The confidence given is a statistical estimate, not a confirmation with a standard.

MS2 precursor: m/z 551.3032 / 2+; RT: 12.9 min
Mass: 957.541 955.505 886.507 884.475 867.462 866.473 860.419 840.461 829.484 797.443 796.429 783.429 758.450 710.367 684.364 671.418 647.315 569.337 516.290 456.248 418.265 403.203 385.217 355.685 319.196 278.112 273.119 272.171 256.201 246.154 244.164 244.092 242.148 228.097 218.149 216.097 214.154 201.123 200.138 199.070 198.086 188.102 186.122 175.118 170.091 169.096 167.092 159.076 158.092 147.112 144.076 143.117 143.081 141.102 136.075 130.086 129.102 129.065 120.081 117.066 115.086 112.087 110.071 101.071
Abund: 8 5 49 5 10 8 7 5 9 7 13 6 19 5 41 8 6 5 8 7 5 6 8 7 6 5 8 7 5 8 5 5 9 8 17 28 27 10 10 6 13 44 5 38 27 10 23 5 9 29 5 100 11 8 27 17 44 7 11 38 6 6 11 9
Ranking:
1. (+57.02)-SAGASAQLIAR	medium, 75%
Fragment annotation: {"y1": 175.118, "y2": 246.154, "y6": 671.418, "y7": 758.450, "y8": 829.484, "y9": 886.507, "y10": 957.541, "b2": 216.097, "b3": 273.119, "y1-17": 158.092, "b2-18": 198.086, "a1": 117.066, "a2": 188.102, "imm Q": 101.071, "imm R-17": 112.087}

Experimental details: For digestion, trypsin was used. Setup: Q Exactive HF, HCD.